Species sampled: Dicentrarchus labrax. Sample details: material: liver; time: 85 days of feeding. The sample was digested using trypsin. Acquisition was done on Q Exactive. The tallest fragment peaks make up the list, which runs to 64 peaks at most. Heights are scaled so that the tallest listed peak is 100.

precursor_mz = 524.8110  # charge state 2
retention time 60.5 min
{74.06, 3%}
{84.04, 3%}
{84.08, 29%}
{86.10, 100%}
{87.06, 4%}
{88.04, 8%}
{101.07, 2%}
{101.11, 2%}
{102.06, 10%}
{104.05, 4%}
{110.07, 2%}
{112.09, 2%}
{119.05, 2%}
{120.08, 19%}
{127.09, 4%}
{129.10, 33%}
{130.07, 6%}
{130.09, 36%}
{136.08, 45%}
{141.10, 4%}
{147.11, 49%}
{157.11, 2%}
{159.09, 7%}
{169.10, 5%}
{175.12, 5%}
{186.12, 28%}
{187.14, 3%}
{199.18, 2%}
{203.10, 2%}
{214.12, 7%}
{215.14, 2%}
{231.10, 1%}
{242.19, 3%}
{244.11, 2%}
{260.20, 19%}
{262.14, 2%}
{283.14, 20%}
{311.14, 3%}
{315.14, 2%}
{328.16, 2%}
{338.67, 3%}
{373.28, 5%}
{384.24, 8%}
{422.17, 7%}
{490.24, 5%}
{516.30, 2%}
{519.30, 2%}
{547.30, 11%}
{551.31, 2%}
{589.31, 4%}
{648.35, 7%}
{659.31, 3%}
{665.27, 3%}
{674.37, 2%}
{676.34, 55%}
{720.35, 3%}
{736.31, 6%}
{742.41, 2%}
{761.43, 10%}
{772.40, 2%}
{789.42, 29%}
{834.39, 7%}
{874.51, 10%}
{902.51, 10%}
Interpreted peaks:
147.11 y1 +K
260.20 y2 +L
373.28 y3 +L
384.24 b4
547.30 b5 +Y
676.34 b6 +E
338.67 b6++
789.42 b7 +L
902.51 b8 +L
129.10 y1-H2O
130.09 y1-NH3
242.19 y2-H2O
659.31 b6-NH3
772.40 b7-NH3
519.30 a5
648.35 a6
761.43 a7
874.51 a8
516.30 precursor-NH3++
84.04 Imm-E-H2O
84.08 Imm-K-NH3
86.10 Imm-L/I
101.11 Imm-K
102.06 Imm-E
112.09 Imm-R-NH3
136.08 Imm-Y
Call: RGGLYELLK
Probability: 0.99
Precursor error: -0.2 ppm
Source protein: Dimethylglycine dehydrogenase, mitochondrial (dmgdh, A0A8C4DC00)
Organism: Dicentrarchus labrax
Order not fixed by the main ion series: R1-L4